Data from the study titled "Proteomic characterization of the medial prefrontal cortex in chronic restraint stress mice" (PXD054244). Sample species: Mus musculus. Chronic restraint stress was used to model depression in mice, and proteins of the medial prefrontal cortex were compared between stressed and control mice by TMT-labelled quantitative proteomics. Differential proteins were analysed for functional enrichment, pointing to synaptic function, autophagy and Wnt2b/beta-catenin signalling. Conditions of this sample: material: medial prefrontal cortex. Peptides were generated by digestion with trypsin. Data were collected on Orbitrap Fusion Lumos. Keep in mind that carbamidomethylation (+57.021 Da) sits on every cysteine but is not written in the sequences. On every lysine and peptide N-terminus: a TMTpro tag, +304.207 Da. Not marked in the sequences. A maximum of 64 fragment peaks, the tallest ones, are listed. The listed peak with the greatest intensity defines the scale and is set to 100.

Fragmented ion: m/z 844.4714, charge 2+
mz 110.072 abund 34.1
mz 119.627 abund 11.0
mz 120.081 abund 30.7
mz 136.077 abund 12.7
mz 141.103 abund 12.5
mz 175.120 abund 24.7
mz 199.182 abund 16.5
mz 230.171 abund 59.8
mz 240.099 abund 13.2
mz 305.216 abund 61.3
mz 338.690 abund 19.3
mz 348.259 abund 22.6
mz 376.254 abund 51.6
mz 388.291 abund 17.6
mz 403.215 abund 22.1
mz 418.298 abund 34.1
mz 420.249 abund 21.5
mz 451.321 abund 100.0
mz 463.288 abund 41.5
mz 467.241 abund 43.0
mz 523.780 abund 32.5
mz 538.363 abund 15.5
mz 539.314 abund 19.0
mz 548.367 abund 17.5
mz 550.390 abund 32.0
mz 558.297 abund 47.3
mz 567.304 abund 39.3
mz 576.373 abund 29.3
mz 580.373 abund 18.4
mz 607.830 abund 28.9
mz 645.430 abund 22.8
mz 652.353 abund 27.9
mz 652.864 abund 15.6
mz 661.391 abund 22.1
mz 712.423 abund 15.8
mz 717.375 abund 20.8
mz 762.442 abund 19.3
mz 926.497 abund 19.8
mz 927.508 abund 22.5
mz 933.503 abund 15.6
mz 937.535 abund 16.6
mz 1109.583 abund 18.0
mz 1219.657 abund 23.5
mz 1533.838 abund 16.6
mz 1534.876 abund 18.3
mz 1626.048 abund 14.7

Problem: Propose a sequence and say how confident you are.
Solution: ASLWTNMEK
Conf.: 99%

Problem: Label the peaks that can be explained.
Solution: 451.32 = y1 | 305.22 = whole tag | 376.25 = b1 | 463.29 = b2 | 576.37 = b3 | 348.26 = a1 | 927.51 = y5 M+1 | 926.50 = y5 | 762.44 = b4 | 580.37 = y2 | 548.37 = a3

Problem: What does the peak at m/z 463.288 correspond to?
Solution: The m/z 463.288 peak is b2, meaning the first 2 residues (AS), charge 1+.

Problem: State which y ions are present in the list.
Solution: y1, y2 and y5.